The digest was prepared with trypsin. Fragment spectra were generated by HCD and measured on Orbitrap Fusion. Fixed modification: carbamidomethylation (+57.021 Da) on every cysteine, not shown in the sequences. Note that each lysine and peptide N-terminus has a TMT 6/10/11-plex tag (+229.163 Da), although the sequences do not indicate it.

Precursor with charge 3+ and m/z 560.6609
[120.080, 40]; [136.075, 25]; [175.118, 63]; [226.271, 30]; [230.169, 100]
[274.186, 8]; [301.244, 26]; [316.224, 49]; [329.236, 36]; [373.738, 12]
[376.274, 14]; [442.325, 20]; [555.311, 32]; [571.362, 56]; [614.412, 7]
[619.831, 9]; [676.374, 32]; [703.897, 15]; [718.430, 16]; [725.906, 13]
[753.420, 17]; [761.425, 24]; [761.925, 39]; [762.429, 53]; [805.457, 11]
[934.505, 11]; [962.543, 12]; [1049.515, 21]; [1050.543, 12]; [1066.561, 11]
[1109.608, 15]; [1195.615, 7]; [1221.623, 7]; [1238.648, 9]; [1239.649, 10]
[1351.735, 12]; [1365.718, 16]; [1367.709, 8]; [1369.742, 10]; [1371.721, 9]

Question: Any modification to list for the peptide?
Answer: No, there is none to report.

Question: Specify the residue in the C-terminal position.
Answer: Arginine, R.

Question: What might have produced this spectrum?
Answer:
- VIEFSEDKVR, firm, 99%

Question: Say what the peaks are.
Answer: 230.17 intact tag, 175.12 y1, 571.36 b3, 316.22 y3++, 120.08 imm(F), 329.24 b1, 555.31 y7++, 676.37 y9++, 301.24 a1, 442.33 b2, 718.43 b4, 1109.61 y7, 703.90 b8++, 962.54 y6, 1351.74 y9, 373.74 y4++, 805.46 b5, 934.51 b6, 1239.65 y8 iso1, 1238.65 y8, 619.83 y8++, 274.19 y2, 1221.62 y8-NH3, 614.41 y3-NH3

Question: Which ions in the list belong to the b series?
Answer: b1, b2, b3, b4, b5, b6 and b8.

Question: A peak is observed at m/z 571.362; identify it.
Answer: It is b3 at m/z 571.362: the first 3 residues (VIE), charge 1+.